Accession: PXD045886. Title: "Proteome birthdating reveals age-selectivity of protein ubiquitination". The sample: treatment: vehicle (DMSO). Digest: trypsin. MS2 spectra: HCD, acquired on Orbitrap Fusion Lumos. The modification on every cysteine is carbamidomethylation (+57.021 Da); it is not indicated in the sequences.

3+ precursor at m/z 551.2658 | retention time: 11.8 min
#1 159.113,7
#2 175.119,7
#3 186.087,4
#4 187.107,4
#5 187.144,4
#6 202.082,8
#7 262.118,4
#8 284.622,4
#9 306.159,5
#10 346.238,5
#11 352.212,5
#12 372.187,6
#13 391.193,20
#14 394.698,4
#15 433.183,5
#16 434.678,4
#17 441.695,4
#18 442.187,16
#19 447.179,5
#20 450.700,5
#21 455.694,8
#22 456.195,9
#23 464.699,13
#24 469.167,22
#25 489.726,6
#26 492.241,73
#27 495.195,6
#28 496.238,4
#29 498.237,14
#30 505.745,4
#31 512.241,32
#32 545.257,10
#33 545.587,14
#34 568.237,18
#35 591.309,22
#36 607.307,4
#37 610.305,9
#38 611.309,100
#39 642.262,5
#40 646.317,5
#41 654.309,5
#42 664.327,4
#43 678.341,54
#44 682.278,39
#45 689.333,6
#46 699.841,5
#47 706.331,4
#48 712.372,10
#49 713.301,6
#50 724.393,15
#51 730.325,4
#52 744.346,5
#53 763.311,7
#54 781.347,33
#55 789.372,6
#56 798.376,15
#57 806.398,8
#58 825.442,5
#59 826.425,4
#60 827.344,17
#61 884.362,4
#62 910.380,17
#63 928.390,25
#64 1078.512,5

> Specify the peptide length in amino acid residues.
Its length is 15 residues.

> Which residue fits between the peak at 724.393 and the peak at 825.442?
The spacing of 101.049 matches threonine (T), whose residue mass is 101.048.

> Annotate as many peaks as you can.
* 352.212 = y_3
* 512.241 = y_4
* 611.309 = y_5
* 306.159 = y_5 2+
* 724.393 = y_6
* 825.442 = y_7
* 262.118 = b_2
* 642.262 = b_6
* 713.301 = b_7
* 827.344 = b_8
* 928.390 = b_9
* 464.699 = b_9 2+
* 744.346 = y_14-NH3 2+
* 910.380 = b_9-H2O
* 455.694 = b_9-H2O 2+
* 545.257 = prec-H2O 3+
* 545.587 = prec-NH3 3+

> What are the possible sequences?
FNAHGDANTIVCNSK[+4.0251], 99%

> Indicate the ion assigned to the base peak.
What appears at m/z 611.309 is y_5, namely the last 5 residues (VCNSK), charge 1+.

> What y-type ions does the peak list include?
y3, y4, y5, y6 and y7.